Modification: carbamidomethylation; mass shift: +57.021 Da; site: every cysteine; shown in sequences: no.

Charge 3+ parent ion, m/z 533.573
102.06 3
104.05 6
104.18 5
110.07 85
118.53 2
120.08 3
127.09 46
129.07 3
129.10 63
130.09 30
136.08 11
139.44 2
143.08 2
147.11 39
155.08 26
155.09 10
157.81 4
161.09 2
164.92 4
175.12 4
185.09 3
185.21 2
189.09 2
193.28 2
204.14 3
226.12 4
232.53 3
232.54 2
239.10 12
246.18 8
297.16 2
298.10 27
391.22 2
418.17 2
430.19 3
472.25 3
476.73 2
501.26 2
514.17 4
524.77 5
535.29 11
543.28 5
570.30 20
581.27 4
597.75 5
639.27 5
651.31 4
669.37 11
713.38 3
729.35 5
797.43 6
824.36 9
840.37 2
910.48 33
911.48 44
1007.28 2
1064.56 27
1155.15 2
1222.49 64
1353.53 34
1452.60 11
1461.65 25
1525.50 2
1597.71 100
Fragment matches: 147.11 (y1) | 246.18 (y2) | 543.28 (y9²⁺) | 651.31 (y11²⁺) | 1461.65 (y12) | 298.10 (b2) | 514.17 (b4) | 1222.49 (b10) | 1353.53 (b11) | 1452.60 (b12) | 129.10 (y1-H2O) | 130.09 (y1-NH3) | 102.06 (imm. E) | 104.05 (imm. M) | 110.07 (imm. H)
Call: HCSEPDRPNEMVK (confidence 99%)
PTMs: only the fixed ones | Molecular formula: C64H103N21O23S2 | Theoretical neutral mass: 1597.6977 Da | Intensity explained: 46% | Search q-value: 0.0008

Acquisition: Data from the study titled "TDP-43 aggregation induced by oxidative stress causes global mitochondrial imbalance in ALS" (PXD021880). The sample is from Mus musculus. Proteins were subjected to digestion with trypsin. These spectra were measured on Q Exactive HF. Charge deconvolution was applied to those fragments whose charge was readable.